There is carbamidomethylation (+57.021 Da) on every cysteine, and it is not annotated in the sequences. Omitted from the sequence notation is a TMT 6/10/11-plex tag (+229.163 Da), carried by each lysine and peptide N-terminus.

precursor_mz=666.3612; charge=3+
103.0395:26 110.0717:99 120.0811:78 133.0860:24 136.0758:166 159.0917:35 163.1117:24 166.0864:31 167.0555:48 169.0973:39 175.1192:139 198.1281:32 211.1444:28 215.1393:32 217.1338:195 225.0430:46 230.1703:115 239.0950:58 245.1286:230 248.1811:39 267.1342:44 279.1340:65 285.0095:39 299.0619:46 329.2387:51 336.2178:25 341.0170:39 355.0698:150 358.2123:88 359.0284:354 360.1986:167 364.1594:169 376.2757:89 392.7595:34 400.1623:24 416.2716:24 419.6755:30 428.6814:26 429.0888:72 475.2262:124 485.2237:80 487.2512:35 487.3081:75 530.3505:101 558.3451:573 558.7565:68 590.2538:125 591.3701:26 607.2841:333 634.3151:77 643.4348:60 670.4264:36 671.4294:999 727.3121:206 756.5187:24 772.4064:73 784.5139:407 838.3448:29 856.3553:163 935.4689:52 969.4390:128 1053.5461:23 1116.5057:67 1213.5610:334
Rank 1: VSAALIPFLEHDDANR
Conf.: high
Molecular formula: C86[13C]4H142N23[15N]O27; Monoisotopic mass: 1996.0581 Da; Error: +1.8 ppm; Cleavages seen: 14 of 15; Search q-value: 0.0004; From protein: DNA-directed RNA polymerase subunit beta (rpoB, A0ABX6NLD5); Measured neutral mass: 1996.062 Da
Peaks accounted for:
110.0717	imm H
120.0811	imm F
175.1192	y1
211.1444	int(IP)
217.1338	int(PF-CO)
230.1703	tag ion
245.1286	int(PF)
329.2387	b1
358.2123	int(IPF)
360.1986	y3
364.1594	y6 2+
416.2716	b2
419.6755	y7-H2O 2+
428.6814	y7 2+
475.2262	y4
485.2237	y8 2+
487.3081	b3
530.3505	a4
558.3451	b4
558.7565	y9 2+
590.2538	y5
607.2841	y10 2+
643.4348	a5
671.4294	b5
727.3121	y6
756.5187	a6
784.5139	b6
838.3448	y7-H2O
856.3553	y7
969.4390	y8
1116.5057	y9
1213.5610	y10

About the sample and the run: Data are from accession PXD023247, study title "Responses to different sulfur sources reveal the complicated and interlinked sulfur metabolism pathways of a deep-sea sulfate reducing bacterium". The sample was obtained from Oceanidesulfovibrio marinus. Conditions of this sample: run type: fraction series; strain: CS1; material: cells. The proteins had been digested by trypsin. Mass spectrometer Q Exactive Plus, fragmentation HCD.